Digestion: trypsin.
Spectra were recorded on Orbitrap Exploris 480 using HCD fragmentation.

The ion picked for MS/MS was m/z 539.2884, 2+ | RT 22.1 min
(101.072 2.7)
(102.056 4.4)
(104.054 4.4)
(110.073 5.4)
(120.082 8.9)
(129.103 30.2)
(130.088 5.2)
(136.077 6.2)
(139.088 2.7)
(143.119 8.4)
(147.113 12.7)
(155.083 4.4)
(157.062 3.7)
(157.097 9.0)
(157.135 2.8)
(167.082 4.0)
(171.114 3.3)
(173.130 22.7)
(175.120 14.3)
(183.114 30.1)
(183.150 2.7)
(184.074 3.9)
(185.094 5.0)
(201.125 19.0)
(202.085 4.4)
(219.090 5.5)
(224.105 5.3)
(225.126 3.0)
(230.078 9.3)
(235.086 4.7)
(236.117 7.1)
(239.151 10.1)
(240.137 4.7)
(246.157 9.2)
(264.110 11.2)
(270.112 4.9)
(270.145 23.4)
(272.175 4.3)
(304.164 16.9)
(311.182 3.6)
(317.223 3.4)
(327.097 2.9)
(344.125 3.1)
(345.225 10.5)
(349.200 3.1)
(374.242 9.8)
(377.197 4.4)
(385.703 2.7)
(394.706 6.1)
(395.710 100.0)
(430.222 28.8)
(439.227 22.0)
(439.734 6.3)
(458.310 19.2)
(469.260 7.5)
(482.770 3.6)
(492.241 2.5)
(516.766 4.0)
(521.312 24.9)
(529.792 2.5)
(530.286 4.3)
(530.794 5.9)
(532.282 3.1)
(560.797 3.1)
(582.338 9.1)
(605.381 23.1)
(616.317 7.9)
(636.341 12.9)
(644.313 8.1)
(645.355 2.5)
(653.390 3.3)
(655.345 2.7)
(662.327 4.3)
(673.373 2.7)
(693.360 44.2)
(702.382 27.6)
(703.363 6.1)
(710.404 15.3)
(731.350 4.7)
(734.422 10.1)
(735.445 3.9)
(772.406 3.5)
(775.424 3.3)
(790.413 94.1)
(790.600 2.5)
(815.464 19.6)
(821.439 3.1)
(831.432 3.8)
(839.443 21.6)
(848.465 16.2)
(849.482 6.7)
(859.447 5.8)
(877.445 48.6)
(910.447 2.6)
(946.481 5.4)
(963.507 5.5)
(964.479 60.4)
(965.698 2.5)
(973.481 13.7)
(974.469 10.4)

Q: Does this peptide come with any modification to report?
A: No modifications to list.

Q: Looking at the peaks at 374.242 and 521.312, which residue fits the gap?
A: Observed 147.070, residue mass 147.068, matched to phenylalanine (F).

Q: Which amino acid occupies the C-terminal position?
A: Residue: lysine (K).

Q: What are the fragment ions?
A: 120.08 imm. F, 129.10 y1-18, 130.09 y1-17, 143.12 int. GL-28, 147.11 y1, 155.08 int. PG, 157.10 int. SP-28, 167.08 int. SP-18, 171.11 int. GL, 173.13 a2, 183.11 b2-18, 185.09 int. SP, 201.13 b2, 270.11 int. PGD, 270.15 b3-18, 317.22 y3, 374.24 y4, 395.71 y8^2, 430.22 y9-18^2, 439.23 y9^2, 521.31 y5, 636.34 y6, 693.36 y7, 772.41 y8-18, 790.41 y8, 877.45 y9, 964.48 y10

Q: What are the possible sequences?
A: ISSPGDFGGLK
Match confidence: highly likely